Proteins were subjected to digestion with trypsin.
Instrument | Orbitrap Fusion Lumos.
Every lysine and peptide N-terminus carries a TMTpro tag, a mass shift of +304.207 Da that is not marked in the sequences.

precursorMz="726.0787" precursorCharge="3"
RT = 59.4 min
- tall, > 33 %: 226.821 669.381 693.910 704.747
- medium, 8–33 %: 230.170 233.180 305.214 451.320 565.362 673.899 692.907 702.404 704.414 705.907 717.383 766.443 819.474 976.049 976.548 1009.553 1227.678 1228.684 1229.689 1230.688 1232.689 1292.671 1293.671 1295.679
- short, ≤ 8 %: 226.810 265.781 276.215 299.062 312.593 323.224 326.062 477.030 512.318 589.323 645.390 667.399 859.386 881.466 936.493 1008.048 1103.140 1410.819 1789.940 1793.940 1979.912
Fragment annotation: 305.214 (intact tag), 451.320 (y1), 589.323 (b4-CH4SO), 704.747 (precursor-CH4SO^3), 705.907 (b8^2), 766.443 (y3), 819.474 (y9^2), 881.466 (y4), 1410.819 (b8)
Proposed sequence: M[+15.9949]SGGLPKDWEK [strong]
Monoisotopic mass: 2175.2180 Da; Bond coverage: 4 of 10; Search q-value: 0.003; Precursor neutral mass: 2175.214 Da; Order not fixed by the main ion series: M1-S2, G3-K7, W9-E10